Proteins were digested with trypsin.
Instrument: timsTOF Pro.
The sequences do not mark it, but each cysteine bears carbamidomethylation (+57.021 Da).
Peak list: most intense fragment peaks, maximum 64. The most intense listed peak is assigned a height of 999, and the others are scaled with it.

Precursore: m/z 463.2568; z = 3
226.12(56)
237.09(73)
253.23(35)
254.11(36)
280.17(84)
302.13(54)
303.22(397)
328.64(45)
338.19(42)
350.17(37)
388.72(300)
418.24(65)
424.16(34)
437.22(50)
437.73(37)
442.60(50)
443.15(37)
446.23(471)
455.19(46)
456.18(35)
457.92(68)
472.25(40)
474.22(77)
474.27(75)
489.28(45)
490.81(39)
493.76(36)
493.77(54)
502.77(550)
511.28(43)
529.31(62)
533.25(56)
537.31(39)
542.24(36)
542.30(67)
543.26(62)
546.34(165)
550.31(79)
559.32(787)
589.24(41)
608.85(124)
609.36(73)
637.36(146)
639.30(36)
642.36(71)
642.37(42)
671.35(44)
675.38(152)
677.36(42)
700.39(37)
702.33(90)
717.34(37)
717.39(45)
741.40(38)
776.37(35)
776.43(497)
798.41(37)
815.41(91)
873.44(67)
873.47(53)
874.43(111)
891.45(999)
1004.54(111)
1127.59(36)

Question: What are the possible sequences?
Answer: NGVLIDTEKDKR (99%)

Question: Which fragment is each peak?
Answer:
b_3-NH3 254.11
y_2 303.22
y_5^2 338.19
y_6^2 388.72
y_3 418.24
y_7-H2O^2 437.22
y_7^2 446.23
int(DTEK) 474.22
y_8-H2O^2 493.77
y_8^2 502.77
y_4-NH3 529.31
y_4 546.34
y_9-H2O^2 550.31
y_9^2 559.32
y_10^2 608.85
y_11^2 637.36
y_5 675.38
y_6 776.43
y_7-H2O 873.44
y_7-NH3 874.43
y_7 891.45
y_8 1004.54

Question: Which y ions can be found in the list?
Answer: y2, y3, y4, y5, y6, y7, y8, y9, y10 and y11.

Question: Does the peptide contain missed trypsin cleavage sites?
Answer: Uncut after K9 and K11; total 2.